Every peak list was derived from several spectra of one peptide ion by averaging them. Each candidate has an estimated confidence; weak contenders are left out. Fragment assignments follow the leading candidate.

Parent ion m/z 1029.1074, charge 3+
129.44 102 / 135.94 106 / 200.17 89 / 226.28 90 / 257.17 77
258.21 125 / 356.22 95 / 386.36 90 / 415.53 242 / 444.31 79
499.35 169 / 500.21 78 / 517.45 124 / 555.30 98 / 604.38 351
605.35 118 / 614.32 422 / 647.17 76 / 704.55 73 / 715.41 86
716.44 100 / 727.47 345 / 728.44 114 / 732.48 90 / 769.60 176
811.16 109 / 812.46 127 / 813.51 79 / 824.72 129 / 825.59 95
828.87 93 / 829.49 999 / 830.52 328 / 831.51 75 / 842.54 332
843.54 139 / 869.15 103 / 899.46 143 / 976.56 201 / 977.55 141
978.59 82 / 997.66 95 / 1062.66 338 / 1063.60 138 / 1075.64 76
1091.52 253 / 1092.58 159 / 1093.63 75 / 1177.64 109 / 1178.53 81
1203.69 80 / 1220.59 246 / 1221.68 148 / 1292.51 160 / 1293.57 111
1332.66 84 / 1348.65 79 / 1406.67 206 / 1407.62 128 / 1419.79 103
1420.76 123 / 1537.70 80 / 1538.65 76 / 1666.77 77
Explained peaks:
y4: 517.45
y5: 604.38
y6: 732.48
y7: 829.49
y7++: 415.53
y8: 976.56
y9: 1091.52
y10: 1220.59
y11: 1348.65
y12: 1419.79
b4: 499.35
b5: 614.32
b6: 727.47
b7: 842.54
b8: 899.46
b9: 1062.66
b11: 1292.51
b11++: 647.17
b12++: 704.55
b13: 1538.65
b14: 1666.77
y2-H2O: 257.17
y2-NH3: 258.21
y3-NH3: 386.36
y6-NH3: 715.41
y7-NH3: 812.46
y10-NH3: 1203.69
a3: 356.22
b10 or b20++: 1177.64
y5 iso1: 605.35
b6 iso1: 728.44
y7-NH3 iso1: 813.51
y7 iso1: 830.52
b7 iso1: 843.54
y8 iso1: 977.55
b9 iso1: 1063.60
y9 iso1: 1092.58
y10 iso1: 1221.68
b11 iso1: 1293.57
Candidate: RNIDDIDGYDDN(deam)MQAQEDFPQSNQQK (0.80); RNIDDIDGYDDNMQ(deam)AQEDFPQSNQQK (0.15)

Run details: The analysed material came from Zea mays. Spectra were acquired by HCD fragmentation. Expect fragment mass errors of up to 0.5 m/z.